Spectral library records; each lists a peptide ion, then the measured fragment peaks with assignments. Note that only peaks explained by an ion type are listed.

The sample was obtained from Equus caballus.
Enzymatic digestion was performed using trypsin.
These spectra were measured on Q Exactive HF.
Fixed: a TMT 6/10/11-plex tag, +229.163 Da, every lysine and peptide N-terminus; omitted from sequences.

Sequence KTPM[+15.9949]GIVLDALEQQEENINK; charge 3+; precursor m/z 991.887
230.170 100 cleaved tag
240.098 9 int. EQ-18
258.108 5 int. EQ
300.155 5 int. LDA
376.275 44 y1
473.291 4 y2-17
490.318 35 y2
495.296 5 b5^2
551.839 20 b6^2
587.427 9 b1
601.372 27 b7^2
603.402 13 y3
657.914 10 b8^2
688.476 8 b2
715.428 43 b9^2
717.446 17 y4
750.946 29 b10^2
807.488 6 b11^2
846.489 19 y5
872.010 10 b12^2
970.557 6 parent-64^3
975.532 17 y6
1038.672 5 b6-64
1086.564 7 y7-17
1102.673 6 b6
1103.589 13 y7
1137.738 5 b7-64
1214.620 7 y8-17
1231.647 8 y8
1360.688 12 y9
1365.851 8 b9-64
1473.781 4 y10
Conf.: 99%

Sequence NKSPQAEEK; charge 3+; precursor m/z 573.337
230.170 100 cleaved tag
316.218 5 a1
344.213 13 b1
351.239 11 b2^2
376.275 28 y1
394.755 32 b3^2
505.317 20 y2
507.310 39 b5^2
542.830 10 b6^2
567.336 8 parent-18^3
567.664 23 parent-17^3
598.837 4 b7-17^2
607.350 15 b7^2
634.357 17 y3
671.871 6 b8^2
672.372 7 b8^2 M+1
687.902 8 y8^2
701.471 4 b2
705.397 34 y4
760.507 4 a3
788.501 7 b3
816.431 5 y5-17
833.455 6 y5
930.508 32 y6
1013.614 5 b5
1017.540 7 y7
Conf.: 99%

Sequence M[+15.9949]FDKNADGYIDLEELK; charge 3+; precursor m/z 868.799
136.076 5 imm(Y)
230.170 100 cleaved tag
376.275 68 y1
377.205 6 b1
489.360 45 y2
575.303 40 b3-64
618.402 37 y3
639.301 9 b3
648.837 19 b7^2
658.372 7 int. DKNA
677.347 6 b8^2
747.445 33 y4
758.879 12 b9^2
847.467 100 parent-64^3
860.529 52 y5
872.934 13 b11^2
975.555 47 y6
983.549 17 y13^2
1088.640 18 y7
1114.596 6 y15^2
1232.667 7 b7-64
1308.726 41 y9
1423.753 7 y10
1452.752 5 b9-64
1680.868 4 b11-64
Conf.: 99%

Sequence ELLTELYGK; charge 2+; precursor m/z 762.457
136.076 51 imm(Y)
230.170 100 cleaved tag
331.217 20 a1
359.212 53 b1
376.275 44 y1
433.297 33 y2
444.302 10 a2
472.297 39 b2
557.387 4 a3
585.381 24 b3
596.360 25 y3
686.428 15 b4
709.444 17 y4
753.453 7 parent-18^2
787.475 6 a5
797.462 4 b5-18
815.471 32 b5
838.488 14 y5
928.555 19 b6
939.535 24 y6
1052.618 13 y7
1091.619 8 b7
1165.704 12 y8
Conf.: 99%

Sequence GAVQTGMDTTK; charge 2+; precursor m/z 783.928
230.170 100 cleaved tag
259.196 6 a1
287.191 24 b1
330.233 24 a2
358.228 55 b2
376.275 33 y1
429.302 21 a3
457.296 47 b3
477.323 17 y2
557.360 11 a4
578.370 52 y3
585.355 40 b4
658.408 6 a5
686.402 15 b5
693.399 14 y4
743.424 13 b6
774.927 10 parent-18^2
775.423 11 parent-17^2
824.437 7 y5
846.469 4 a7
874.463 8 b7
881.459 23 y6
964.494 2 y7-18
982.506 25 y7
989.491 34 b8
1090.537 6 b9
1092.555 4 y8-18
1093.539 8 y8-17
1110.564 13 y8
1191.586 5 b10
1209.625 8 y9
1280.670 4 y10
Conf.: 99%

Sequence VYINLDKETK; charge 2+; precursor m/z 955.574
230.170 100 cleaved tag
301.243 31 a1
329.238 51 b1
376.275 22 y1
464.307 6 a2
477.323 20 y2
492.301 40 b2
577.391 7 a3
605.385 18 b3
606.360 7 y3
653.393 5 y7^2
709.933 5 y8^2
717.422 4 b8^2
719.428 16 b4
791.466 12 y9^2
804.518 3 a5
832.512 8 b5
946.578 10 parent-18^2
947.071 13 parent-17^2
947.536 25 b6
963.623 37 y4
1078.650 16 y5
1191.734 9 y6
1288.750 3 y7-17
1304.791 6 b7
1305.779 23 y7
1405.848 3 a8
1418.859 15 y8
1433.839 9 b8
1534.891 3 b9
1581.924 26 y9
Conf.: 99%